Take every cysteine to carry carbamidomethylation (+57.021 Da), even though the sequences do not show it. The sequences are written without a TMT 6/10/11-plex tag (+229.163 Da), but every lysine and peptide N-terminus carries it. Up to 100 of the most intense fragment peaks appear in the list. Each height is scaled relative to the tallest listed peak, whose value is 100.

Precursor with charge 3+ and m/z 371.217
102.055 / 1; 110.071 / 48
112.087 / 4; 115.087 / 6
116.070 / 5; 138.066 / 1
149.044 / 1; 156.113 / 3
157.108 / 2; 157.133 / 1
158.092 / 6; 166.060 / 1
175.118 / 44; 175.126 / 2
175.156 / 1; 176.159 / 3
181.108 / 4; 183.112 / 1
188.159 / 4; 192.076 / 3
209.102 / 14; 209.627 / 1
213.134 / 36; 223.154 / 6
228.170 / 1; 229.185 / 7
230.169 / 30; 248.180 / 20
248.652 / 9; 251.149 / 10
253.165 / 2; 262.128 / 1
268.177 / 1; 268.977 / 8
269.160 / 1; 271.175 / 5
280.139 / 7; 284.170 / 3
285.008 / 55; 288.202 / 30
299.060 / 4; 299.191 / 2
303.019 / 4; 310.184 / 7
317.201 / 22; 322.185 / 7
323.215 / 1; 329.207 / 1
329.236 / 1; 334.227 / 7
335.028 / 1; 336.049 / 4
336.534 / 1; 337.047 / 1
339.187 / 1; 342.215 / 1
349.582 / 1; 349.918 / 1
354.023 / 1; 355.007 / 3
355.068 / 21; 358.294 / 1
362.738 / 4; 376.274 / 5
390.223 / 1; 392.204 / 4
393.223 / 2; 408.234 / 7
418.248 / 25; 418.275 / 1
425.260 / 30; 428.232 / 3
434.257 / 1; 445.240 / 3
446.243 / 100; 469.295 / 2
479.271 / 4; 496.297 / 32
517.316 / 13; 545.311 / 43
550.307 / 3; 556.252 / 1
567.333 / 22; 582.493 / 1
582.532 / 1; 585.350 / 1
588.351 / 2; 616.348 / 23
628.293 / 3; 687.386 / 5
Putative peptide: SEVAAHLR
Estimated confidence: 99%
Chemical formula: C45[13C]4H83N14[15N]O14; Explained intensity: 73%; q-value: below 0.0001; Protein: PH and SEC7 domain-containing protein 4 (Psd4, Q8BLR5); Species: Mus musculus; Precursor neutral mass: 1110.629 Da
Explained peaks: 102.055: imm(E), 110.071: imm(H), 112.087: imm(R-NH3), 157.108: y1-H2O, 158.092: y1-NH3, 175.118: y1, 181.108: AH-CO internal, 209.102: AH internal, 213.134: y3 2+, 223.154: HL-CO internal, 230.169: intact tag, 248.652: y4 2+, 251.149: HL internal, 271.175: y2-NH3, 280.139: AAH internal, 284.170: y5 2+, 288.202: y2, 317.201: b1, 322.185: AHL internal, 393.223: AAHL internal, 408.234: y3-NH3, 418.248: a2, 425.260: y3, 428.232: b2-H2O, 446.243: b2, 479.271: y4-NH3, 496.297: y4, 517.316: a3, 545.311: b3, 550.307: y5-NH3, 567.333: y5, 588.351: a4, 616.348: b4, 687.386: b5

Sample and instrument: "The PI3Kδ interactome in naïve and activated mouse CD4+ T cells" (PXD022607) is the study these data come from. Derived from Mus musculus. Sample conditions: material: CD4+ T cell blasts; extract: streptavidin affinity purification; mixed: p110δ-AviTag vs control pull-down, unstimulated vs TCR-stimulated. The protease used was trypsin. Acquisition details: instrument Q Exactive Plus, fragmentation HCD.